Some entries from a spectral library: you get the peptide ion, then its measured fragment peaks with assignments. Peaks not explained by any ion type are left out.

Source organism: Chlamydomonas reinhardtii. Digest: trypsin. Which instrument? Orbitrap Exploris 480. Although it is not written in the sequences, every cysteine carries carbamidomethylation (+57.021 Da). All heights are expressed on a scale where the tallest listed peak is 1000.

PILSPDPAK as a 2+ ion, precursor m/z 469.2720
mz:147.113 ab:275 (y1); mz:169.098 ab:53 (int. PA); mz:183.150 ab:1000 (a2); mz:200.140 ab:25 (y2-H2O);
mz:201.124 ab:51 (y2-NH3); mz:211.144 ab:460 (b2); mz:213.087 ab:85 (int. PD); mz:218.150 ab:129 (y2);
mz:297.193 ab:40 (y3-H2O); mz:300.121 ab:55 (int. SPD); mz:315.203 ab:712 (y3); mz:324.229 ab:108 (b3);
mz:381.179 ab:52 (int. PDPA); mz:393.251 ab:42 (b4-H2O); mz:411.262 ab:70 (b4); mz:413.204 ab:36 (y4-NH3);
mz:430.231 ab:39 (y4); mz:509.273 ab:39 (y5-H2O); mz:527.283 ab:367 (y5); mz:614.315 ab:358 (y6);
mz:623.340 ab:132 (b6); mz:709.386 ab:61 (y7-H2O); mz:727.400 ab:893 (y7); mz:840.485 ab:249 (y8)
Est. probability: 99%

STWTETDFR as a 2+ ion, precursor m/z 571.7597
mz:158.093 ab:68 (y1-NH3); mz:159.092 ab:1000 (Imm-W); mz:161.093 ab:189 (a2); mz:175.120 ab:382 (y1);
mz:189.088 ab:154 (b2); mz:322.188 ab:624 (y2); mz:357.157 ab:66 (b3-H2O); mz:437.216 ab:60 (y3);
mz:469.207 ab:94 (y7-NH3++); mz:538.264 ab:180 (y4); mz:667.305 ab:344 (y5); mz:768.354 ab:872 (y6);
mz:954.432 ab:403 (y7)
Est. probability: 99%